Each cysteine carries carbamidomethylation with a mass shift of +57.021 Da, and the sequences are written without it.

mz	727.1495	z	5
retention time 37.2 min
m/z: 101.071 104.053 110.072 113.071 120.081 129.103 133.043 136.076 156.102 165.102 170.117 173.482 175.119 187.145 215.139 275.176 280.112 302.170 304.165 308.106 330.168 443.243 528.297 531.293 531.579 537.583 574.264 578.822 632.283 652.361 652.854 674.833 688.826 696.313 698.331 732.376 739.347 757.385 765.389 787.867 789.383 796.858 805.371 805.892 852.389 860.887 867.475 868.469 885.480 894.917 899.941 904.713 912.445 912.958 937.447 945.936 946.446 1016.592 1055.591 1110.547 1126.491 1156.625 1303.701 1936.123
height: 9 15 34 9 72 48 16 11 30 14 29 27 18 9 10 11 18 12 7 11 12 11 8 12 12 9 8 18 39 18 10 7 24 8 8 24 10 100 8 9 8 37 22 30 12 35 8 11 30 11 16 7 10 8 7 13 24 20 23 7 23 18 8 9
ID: K[Lactyl]EGSSHNWQHITDQIGMFCFTGLKPEQVER
Posterior probability: 0.65
Alternatives: anything else (0.35)
Precursor neutral mass: 3630.711 Da
Assignments: y6 = 757.385 | Imm-F = 120.081 | b10²⁺ = 632.283 | b13²⁺ = 796.858 | b14²⁺ = 860.887 | Imm-H = 110.072 | y7 = 885.480 | y13²⁺ = 805.892 | y12²⁺ = 732.376 | b11²⁺ = 688.826 | b9 = 1126.491 | y9 = 1055.591 | y10 = 1156.625 | y10²⁺ = 578.822 | y1 = 175.119 | y11²⁺ = 652.361 | FC-CO internal = 280.112 | y15²⁺ = 899.941 | Imm-C(cam) = 133.043 | Imm-M = 104.053 | b16²⁺ = 945.936 | b13³⁺ = 531.579 | b14-NH3²⁺ = 852.389 | b2 = 330.168 | y4 = 531.293 | a2 = 302.170 | y7²⁺ = 443.243 | y7-NH3 = 868.469 | FC internal = 308.106 | IT internal = 215.139 | b12²⁺ = 739.347 | b13-H2O²⁺ = 787.867 | Imm-Q = 101.071 | IT-CO internal = 187.145 | b14³⁺ = 574.264 | y11 = 1303.701 | y9²⁺ = 528.297 | y7-H2O = 867.475 | y2 = 304.165

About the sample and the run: Organism(s): Mus musculus. Protein digestion was performed with trypsin. MS instrument: Q Exactive Plus | fragmentation: HCD.